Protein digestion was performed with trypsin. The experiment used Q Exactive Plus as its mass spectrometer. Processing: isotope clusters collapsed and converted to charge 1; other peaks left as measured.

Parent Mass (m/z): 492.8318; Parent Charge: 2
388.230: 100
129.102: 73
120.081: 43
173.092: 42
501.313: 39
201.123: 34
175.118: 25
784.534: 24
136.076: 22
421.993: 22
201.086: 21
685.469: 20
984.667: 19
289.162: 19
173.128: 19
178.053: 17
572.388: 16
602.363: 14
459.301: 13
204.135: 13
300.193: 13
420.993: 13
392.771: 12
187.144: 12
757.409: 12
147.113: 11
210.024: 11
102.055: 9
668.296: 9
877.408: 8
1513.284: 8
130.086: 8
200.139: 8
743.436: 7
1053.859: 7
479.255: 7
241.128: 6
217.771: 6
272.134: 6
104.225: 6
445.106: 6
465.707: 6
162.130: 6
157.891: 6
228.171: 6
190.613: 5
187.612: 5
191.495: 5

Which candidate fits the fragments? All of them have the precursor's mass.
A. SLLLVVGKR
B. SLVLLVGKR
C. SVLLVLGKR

Candidate B. Matches among the b and y ions: 5 for A, 8 for B and 4 for C.

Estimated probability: 99%
Annotation: {"175.118": "y1", "459.301": "y4", "572.388": "y5", "685.469": "y6", "784.534": "y7", "392.771": "y7²⁺", "201.123": "b2", "300.193": "b3", "173.128": "a2"}